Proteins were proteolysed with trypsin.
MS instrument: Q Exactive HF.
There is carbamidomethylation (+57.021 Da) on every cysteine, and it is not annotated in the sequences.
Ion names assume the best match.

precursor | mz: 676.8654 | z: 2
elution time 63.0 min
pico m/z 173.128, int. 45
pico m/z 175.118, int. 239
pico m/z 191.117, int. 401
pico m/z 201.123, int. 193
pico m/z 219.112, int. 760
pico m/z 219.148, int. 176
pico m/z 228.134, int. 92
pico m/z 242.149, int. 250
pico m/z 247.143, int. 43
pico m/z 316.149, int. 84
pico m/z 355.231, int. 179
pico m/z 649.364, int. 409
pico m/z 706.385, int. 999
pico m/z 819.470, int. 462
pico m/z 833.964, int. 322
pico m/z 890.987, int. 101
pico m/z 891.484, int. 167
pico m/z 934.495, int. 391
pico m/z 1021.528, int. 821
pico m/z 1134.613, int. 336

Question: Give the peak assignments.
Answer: 173.128 internal-LS-CO; 175.118 y1+; 191.117 a2+; 201.123 internal-LS; 219.112 b2+; 316.149 internal-LSD; 649.364 y5+; 706.385 y6+; 819.470 y7+; 934.495 y8+; 1021.528 y9+; 1134.613 y10+

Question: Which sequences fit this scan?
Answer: FALSDLGPIYTR
Assignment confidence: firm, 99%
Runners-up: n/a

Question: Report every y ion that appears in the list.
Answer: y1, y5, y6, y7, y8, y9 and y10.

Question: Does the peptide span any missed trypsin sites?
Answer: None present.

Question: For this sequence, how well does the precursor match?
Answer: m/z calculated: 676.8641. Resulting error: +2.0 ppm.